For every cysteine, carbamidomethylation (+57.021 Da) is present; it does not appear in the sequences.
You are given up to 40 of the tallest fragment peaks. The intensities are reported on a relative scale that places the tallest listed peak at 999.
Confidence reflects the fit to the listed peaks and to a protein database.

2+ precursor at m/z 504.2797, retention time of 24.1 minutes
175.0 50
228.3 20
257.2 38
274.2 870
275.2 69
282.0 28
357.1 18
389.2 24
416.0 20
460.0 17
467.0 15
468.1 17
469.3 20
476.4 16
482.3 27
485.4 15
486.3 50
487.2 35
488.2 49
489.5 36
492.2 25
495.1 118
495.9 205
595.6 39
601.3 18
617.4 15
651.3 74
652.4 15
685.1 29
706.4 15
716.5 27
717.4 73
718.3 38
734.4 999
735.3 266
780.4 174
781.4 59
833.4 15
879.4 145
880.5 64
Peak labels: 175.0 is y1 +R; 274.2 is y2 +V; 389.2 is y3 +D; 488.2 is y4 +V; 651.3 is y5 +Y; 780.4 is y6 +E; 879.4 is y7 +V; 734.4 is b6; 833.4 is b7 +V; 257.2 is y2-17; 601.3 is b5-18; 717.4 is b6-17; 492.2 is a4; 495.1 is precursor-18^2; 652.4 is y5 iso1; 718.3 is b6-17 iso1; 735.3 is b6 iso1; 781.4 is y6 iso1; 880.5 is y7 iso1
Ranked matches: {"KVEYVDVR": "99%"}
PTMs: none | Formula: C45H74N12O14 | Theoretical neutral mass: 1006.5447 Da | Bonds covered: 7 of 7 | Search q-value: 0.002 | Protein: Glutamine synthetase (glnA1, P9WN39) | Residues: 17-24 | Residues whose order the peaks leave open: none

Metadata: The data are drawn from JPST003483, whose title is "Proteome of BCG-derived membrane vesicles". Origin (species): Mycobacterium tuberculosis variant bovis BCG. The proteomes of membrane vesicles (extracellular vesicles) from Mycobacterium bovis BCG were compared between two culture conditions: static culture in Sauton's medium, used for vaccine production, and planktonic culture in Mueller-Hinton II broth. Two samples came from each condition. Experimental condition: strain: BCG; material: membrane vesicles; extract: SDS-PAGE in-gel tryptic digest. Cleavage enzyme: trypsin. Mass spectrometer used: LTQ Orbitrap Velos Pro. Fragments were measured at unit resolution, so match them within 0.5 m/z.